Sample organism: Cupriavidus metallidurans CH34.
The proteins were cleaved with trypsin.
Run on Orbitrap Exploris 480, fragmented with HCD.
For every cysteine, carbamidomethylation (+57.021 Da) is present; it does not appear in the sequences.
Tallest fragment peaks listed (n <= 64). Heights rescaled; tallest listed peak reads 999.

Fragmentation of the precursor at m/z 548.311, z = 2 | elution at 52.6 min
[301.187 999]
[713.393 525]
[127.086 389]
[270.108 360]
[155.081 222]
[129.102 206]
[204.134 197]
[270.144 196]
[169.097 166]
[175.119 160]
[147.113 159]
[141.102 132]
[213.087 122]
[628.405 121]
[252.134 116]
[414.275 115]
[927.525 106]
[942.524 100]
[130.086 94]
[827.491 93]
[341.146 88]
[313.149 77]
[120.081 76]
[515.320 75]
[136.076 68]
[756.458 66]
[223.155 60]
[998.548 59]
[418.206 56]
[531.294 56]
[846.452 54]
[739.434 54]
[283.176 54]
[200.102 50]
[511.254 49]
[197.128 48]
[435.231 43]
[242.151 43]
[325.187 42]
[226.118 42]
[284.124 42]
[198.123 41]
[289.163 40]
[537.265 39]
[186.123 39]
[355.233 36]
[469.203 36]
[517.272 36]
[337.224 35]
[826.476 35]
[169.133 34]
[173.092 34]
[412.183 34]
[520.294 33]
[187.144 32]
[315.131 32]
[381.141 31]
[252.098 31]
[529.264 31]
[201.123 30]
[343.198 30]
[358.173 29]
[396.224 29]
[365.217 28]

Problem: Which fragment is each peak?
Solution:
* 175.119 = y1 +R
* 289.163 = y3 +GG
* 418.206 = y4 +E
* 517.272 = y5 +V
* 713.393 = y7 +PV
* 826.476 = y8 +L
* 927.525 = y9 +T
* 169.097 = b2 +PA
* 270.144 = b3 +T
* 252.134 = b3-H2O
* 365.217 = b4-H2O
* 141.102 = a2
* 242.151 = a3

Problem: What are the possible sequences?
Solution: {"PATLPVVEGGR": 0.99}

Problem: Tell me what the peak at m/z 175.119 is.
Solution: The peak at m/z 175.119 is y1: the last residue (R), charge 1+.